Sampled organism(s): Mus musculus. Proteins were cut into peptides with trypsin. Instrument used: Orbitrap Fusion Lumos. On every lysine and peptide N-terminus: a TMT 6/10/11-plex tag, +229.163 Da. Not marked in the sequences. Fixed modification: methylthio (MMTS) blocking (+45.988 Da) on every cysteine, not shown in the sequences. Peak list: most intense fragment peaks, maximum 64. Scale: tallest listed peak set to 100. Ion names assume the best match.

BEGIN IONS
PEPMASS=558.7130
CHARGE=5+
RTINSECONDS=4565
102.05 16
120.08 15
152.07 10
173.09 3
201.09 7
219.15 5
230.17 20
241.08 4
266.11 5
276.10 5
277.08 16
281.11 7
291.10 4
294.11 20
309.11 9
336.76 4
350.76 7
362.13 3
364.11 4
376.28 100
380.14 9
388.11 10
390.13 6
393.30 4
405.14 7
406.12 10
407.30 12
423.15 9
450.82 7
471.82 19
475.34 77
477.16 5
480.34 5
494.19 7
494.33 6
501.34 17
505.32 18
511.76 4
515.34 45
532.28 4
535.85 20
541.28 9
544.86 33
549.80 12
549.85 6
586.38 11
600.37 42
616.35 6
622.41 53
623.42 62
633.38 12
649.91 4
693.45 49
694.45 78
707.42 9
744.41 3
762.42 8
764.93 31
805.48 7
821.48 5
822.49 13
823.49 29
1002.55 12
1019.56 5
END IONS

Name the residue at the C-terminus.
Lysine (K).

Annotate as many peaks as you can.
376.28 (y1 +K); 505.32 (y2 +E); 633.38 (y3 +Q); 762.42 (y4 +E); 1019.56 (y7 +GSL); 350.76 (b2++ +IK); 407.30 (b3++ +L); 471.82 (b4++ +E); 535.85 (b5++ +Q); 600.37 (b6++ +Q[Deamidated]); 649.91 (b7++ +V); 707.42 (b8++ +D); 764.93 (b9++ +D); 821.48 (b10++ +L); 616.35 (y3-NH3); 744.41 (y4-H2O); 102.05 (immonium E); 230.17 (intact tag)

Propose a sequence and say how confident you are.
IKLEQQ[Deamidated]VDDLEGSLEQEK
P(correct): 95%

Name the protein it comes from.
Myosin-2 (Myh2, G3UW82), residues 1032 to 1049 (other genes whose proteins hold it: 1).